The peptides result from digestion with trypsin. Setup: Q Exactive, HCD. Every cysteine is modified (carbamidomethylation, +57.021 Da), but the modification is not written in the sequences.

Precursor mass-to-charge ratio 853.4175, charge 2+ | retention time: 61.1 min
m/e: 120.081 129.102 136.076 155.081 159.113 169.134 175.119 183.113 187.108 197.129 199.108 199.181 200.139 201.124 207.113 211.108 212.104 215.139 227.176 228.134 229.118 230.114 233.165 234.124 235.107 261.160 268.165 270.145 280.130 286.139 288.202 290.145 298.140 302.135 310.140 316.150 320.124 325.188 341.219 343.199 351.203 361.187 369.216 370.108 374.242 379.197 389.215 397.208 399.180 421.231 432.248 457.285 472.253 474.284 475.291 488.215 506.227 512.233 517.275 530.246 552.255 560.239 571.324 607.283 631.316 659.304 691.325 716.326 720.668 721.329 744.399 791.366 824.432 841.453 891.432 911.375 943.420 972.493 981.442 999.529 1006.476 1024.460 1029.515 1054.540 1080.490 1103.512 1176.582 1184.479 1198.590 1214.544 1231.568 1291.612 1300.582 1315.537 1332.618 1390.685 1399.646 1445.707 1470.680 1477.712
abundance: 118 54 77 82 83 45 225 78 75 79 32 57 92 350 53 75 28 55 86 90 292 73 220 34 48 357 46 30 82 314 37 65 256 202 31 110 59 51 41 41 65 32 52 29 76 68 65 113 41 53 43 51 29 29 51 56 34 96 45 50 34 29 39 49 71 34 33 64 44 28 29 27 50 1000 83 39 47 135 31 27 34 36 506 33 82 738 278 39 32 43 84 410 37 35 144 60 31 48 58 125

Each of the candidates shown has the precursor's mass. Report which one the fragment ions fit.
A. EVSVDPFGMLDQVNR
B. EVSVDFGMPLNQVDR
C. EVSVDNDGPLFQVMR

B

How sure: very high
Matched peaks: 120.081 (immonium F); 159.113 (internal-VS-CO); 175.119 (y(1)); 187.108 (internal-VS); 200.139 (internal-LN-CO); 201.124 (a(2)); 211.108 (b(2)-H2O); 228.134 (internal-LN); 229.118 (b(2)); 290.145 (y(2)); 298.140 (b(3)-H2O); 302.135 (internal-SVD); 316.150 (b(3)); 320.124 (internal-DFG); 325.188 (internal-PLN); 389.215 (y(3)); 397.208 (b(4)-H2O); 421.231 (y(7)++); 512.233 (b(5)-H2O); 517.275 (y(4)); 530.246 (b(5)); 631.316 (y(5)); 659.304 (b(6)-H2O); 716.326 (b(7)-H2O); 744.399 (y(6)); 824.432 (y(7)-NH3); 841.453 (y(7)); 972.493 (y(8)); 1029.515 (y(9)); 1176.582 (y(10)); 1291.612 (y(11)); 1300.582 (b(12)-NH3); 1390.685 (y(12)); 1399.646 (b(13)-NH3); 1477.712 (y(13))